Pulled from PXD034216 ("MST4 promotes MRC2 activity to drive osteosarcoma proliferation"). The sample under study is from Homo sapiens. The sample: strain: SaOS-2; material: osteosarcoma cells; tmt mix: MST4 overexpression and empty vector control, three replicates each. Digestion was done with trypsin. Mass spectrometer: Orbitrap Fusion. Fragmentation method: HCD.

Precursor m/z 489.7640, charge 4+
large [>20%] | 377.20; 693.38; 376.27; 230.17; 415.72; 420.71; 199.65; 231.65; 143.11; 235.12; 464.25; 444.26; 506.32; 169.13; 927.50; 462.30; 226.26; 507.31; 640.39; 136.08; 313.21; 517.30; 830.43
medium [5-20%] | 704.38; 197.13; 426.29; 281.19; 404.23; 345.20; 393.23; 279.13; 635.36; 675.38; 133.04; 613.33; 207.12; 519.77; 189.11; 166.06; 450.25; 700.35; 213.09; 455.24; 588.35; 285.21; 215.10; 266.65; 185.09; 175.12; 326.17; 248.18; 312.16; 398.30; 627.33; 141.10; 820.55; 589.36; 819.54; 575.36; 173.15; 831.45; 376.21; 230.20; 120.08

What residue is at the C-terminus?
K, lysine.

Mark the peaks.
y1+ +K[+229.1629] = 376.27; y2+ +M = 507.31; y4+ +GE = 693.38; y5+ +H = 830.43; y5++ = 415.72; y6+ +P = 927.50; y6++ = 464.25; b1+ +[+229.1629]-M[+15.9949] = 377.20; b4+ +IVD = 704.38; y6-H2O++ = 455.24; y7-H2O++ = 519.77; b2-CH4SO+ = 426.29; b4-CH4SO+ = 640.39; a2+ = 462.30; int. VDP = 312.16; int. PVE = 326.17; whole tag = 230.17

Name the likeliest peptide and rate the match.
[+229.1629]-M[+15.9949]IVDPVEPHGEMK[+229.1629]
Assignment confidence: 99%

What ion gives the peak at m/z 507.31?
The ion at m/z 507.31 is y2+, corresponding to the last 2 residues (MK), charge 1+.

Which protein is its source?
Transcription intermediary factor 1-beta (TRIM28, Q13263), residues 378 to 390.

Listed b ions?
b1 and b4.